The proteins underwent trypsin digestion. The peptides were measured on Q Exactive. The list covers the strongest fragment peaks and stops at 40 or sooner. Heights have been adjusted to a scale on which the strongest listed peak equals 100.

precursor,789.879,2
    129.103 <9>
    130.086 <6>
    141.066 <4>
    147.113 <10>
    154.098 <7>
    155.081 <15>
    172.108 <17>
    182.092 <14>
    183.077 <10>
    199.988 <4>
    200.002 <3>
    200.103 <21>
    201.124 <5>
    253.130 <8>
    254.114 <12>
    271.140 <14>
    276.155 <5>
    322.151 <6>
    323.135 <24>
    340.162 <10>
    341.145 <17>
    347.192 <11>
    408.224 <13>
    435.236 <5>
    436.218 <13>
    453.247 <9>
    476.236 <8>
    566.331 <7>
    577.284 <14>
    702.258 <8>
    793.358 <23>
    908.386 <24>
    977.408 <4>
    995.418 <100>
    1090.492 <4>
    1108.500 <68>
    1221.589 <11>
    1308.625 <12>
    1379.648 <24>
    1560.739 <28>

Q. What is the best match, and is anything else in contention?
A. QAASLLSDSETEAEK
Reliability: almost certain

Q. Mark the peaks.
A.
| m/z | ion |
|---|---|
| 147.113 | y1 |
| 276.155 | y2 |
| 347.192 | y3 |
| 476.236 | y4 |
| 577.284 | y5 |
| 793.358 | y7 |
| 908.386 | y8 |
| 995.418 | y9 |
| 1108.500 | y10 |
| 1221.589 | y11 |
| 1308.625 | y12 |
| 1379.648 | y13 |
| 200.103 | b2 |
| 271.140 | b3 |
| 129.103 | y1-H2O |
| 130.086 | y1-NH3 |
| 977.408 | y9-H2O |
| 1090.492 | y10-H2O |
| 182.092 | b2-H2O |
| 183.077 | b2-NH3 |
| 253.130 | b3-H2O |
| 254.114 | b3-NH3 |
| 340.162 | b4-H2O |
| 341.145 | b4-NH3 |
| 453.247 | b5-H2O |
| 566.331 | b6-H2O |
| 172.108 | a2 |
| 201.124 | int SL |

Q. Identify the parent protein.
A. ATPase (FUT82_06450, A0A0B7GTE2, Treponema phagedenis), residues 15 to 29.

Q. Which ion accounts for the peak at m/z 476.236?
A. m/z 476.236 is y4: the last 4 residues (EAEK), charge 1+.